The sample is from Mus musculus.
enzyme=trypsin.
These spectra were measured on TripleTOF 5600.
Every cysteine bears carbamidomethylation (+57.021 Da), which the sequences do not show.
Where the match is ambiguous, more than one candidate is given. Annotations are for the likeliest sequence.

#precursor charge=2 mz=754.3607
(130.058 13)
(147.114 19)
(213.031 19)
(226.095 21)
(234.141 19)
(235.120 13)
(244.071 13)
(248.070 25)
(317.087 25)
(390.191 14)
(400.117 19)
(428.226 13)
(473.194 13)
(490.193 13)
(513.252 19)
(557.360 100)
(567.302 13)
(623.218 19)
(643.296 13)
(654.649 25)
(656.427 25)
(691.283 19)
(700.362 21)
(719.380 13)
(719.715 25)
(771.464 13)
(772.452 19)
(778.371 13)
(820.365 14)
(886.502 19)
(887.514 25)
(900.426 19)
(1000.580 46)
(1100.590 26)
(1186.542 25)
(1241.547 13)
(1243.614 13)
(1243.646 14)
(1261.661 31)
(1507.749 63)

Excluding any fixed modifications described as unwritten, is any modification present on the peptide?
No, none.

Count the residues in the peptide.
13 residues long.

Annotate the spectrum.
147.114 is y1 +K | 234.141 is y2 +S | 557.360 is y5 +PLI | 656.427 is y6 +V | 771.464 is y7 +D | 886.502 is y8 +D | 248.070 is b2 +SC | 1243.614 is y11-NH3 | 490.193 is int. CTLD

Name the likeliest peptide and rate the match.
SCCTLDDVPLISK [0.99]

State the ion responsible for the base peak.
Ion y5 is the peak at m/z 557.360: the last 5 residues (PLISK), charge 1+.